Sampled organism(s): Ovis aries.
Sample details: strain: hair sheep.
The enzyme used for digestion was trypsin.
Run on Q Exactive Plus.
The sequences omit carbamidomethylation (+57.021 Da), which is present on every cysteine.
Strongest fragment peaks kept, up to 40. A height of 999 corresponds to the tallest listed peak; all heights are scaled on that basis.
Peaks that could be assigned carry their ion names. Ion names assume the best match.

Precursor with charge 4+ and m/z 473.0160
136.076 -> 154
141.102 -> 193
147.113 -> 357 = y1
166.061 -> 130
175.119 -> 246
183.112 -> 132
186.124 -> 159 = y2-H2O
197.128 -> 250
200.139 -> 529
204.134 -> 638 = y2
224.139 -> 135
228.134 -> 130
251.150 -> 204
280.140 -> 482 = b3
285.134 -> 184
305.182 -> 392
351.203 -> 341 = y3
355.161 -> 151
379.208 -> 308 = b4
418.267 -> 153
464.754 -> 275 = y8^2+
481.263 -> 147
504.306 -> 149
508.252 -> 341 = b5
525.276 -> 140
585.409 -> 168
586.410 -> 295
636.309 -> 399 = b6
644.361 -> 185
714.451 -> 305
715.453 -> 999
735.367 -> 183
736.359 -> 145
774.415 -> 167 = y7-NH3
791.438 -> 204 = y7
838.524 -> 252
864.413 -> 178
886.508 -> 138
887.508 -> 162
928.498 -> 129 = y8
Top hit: AAHVEQVLLHQQALFGK (99%)
Elemental formula: C86H137N25O23; Share of listed intensity explained: 37%; Backbone bonds with an ion: 9 of 16; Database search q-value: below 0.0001; Order not fixed by the main ion series: A1-H3, V7-L9, Q11-L14